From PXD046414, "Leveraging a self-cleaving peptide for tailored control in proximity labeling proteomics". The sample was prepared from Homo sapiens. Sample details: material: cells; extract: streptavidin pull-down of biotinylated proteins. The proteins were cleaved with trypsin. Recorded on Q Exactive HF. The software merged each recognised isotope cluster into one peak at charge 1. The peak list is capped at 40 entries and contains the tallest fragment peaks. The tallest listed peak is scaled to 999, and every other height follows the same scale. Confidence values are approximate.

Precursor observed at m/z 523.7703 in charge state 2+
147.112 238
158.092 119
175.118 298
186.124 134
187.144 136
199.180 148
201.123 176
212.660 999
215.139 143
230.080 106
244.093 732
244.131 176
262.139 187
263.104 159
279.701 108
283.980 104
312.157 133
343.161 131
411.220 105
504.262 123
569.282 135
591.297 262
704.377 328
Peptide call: DQVISELDK
Est. probability: 0.99
Molecular formula: C44H75N11O18
Theoretical neutral mass: 1045.5292 Da
Error: -3.0 ppm
Explained intensity: 45%
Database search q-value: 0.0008
Fragment ions:
147.112: y1
201.123: internal IS
244.093: b2
244.131: y2-H2O
262.139: y2
343.161: b3
504.262: y4
591.297: y5
704.377: y6